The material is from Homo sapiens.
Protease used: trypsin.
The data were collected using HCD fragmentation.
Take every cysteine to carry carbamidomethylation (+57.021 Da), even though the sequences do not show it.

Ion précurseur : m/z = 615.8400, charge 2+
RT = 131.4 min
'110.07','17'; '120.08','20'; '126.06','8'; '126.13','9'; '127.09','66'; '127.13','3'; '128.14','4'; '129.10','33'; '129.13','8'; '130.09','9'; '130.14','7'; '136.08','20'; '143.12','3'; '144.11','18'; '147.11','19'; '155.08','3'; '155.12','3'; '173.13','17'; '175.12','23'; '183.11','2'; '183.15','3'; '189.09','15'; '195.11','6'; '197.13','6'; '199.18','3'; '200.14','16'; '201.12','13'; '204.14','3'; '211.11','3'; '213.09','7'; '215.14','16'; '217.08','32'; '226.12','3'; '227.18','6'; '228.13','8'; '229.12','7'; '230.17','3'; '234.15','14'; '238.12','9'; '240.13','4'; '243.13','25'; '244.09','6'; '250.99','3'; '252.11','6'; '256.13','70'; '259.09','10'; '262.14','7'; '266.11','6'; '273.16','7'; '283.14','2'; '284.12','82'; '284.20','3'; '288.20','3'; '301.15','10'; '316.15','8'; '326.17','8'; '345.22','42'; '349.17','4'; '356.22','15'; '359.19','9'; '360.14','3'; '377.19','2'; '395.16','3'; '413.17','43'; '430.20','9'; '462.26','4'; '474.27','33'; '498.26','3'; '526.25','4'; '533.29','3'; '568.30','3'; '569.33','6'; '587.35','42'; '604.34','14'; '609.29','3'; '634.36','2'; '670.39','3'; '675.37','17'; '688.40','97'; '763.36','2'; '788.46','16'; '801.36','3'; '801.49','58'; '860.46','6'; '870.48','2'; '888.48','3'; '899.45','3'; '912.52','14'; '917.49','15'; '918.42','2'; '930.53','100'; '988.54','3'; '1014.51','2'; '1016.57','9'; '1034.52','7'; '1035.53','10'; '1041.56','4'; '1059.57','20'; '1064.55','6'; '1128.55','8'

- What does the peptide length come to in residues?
  Residues: 10.

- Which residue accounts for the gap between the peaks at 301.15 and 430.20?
  That is a gap of 129.05, so it matches glutamate (E) (residue mass 129.04).

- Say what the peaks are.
  y8 at 930.53 | y6 at 688.40 | b2-NH3 at 284.12 | y7 at 801.49 | b3-NH3 at 413.17 | y3 at 345.22 | y5 at 587.35 | y4 at 474.27 | internal-EL at 243.13 | y1 at 175.12 | y9 at 1059.57 | a1 at 144.11 | internal-LT at 215.14 | y8-H2O at 912.52 | b2 at 301.15 | internal-EE at 259.09 | b3 at 430.20 | a2 at 273.16 | internal-LT-H2O at 197.13 | b4-NH3 at 526.25 | y9-H2O at 1041.56 | y6-H2O at 670.39 | y2 at 288.20 | b2-H2O at 283.14

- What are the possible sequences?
  * (+43.01)-KEELTLEGIR - high